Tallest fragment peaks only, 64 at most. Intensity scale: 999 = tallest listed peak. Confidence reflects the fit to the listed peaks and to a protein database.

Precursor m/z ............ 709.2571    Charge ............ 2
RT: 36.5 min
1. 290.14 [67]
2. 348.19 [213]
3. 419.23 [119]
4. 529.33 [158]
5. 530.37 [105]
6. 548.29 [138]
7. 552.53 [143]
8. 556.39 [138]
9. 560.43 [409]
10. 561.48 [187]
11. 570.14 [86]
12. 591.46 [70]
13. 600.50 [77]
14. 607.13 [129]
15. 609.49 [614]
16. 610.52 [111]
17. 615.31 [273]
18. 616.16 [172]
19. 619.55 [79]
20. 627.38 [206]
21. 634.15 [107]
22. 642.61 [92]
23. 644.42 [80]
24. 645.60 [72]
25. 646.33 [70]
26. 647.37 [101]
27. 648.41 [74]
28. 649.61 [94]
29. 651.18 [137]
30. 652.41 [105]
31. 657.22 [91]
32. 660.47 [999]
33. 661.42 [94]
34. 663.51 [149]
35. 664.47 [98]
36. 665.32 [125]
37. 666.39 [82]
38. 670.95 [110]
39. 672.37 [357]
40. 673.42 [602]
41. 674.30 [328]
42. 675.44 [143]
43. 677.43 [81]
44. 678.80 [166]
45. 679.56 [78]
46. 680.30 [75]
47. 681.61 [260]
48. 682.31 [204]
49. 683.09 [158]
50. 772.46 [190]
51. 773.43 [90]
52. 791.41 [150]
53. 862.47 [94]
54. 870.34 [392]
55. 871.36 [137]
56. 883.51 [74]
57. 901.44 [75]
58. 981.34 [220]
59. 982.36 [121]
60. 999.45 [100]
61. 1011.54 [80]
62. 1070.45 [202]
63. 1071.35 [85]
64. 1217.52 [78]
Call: AEFAEY(ph)AS(ph)VDR
Conf.: 99%
Other contenders: none
Molecular formula: C55H82N14O26P2
Calculated monoisotopic mass: 1416.5000 Da
Mass error: -0.2 ppm
Matched intensity: 46%
Cleavages seen: 7 of 10
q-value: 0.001
Protein match: Phosphoprotein associated with glycosphingolipid-enriched microdomains 1 (PAG1, Q9NWQ8)
Protein positions: 222-232
Neutral mass: 1416.500 Da
Fragment matches: y2 = 290.14, b3 = 348.19, b4 = 419.23, y5-H3PO4 = 529.33, b5 = 548.29, y4 = 556.39, y9-H3PO4++ = 560.43, y9-H2O++ = 600.50, y9++ = 609.49, y5 = 627.38, prec-H3PO4++ = 660.47, y6-H3PO4 = 772.46, y6-H3PO4 M+1 = 773.43, b6 = 791.41, b7 = 862.47, y6 = 870.34, y6 M+1 = 871.36, y7-H3PO4 = 901.44, y7-H2O = 981.34, y7 = 999.45, y8 = 1070.45, y8 M+1 = 1071.35, y9 = 1217.52

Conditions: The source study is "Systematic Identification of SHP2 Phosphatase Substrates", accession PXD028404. The analysed material came from Homo sapiens. Sample details: strain: HEK293 SHP2 knockout; material: cells; genotype: wild-type SHP2; treatment: EGF; extract: global, PT66 phosphotyrosine antibody and PolyMAC enrichment. Protease: trypsin. Instrument: LTQ Orbitrap Velos, CID. Fragment masses are of low resolution, good to about 0.5 m/z.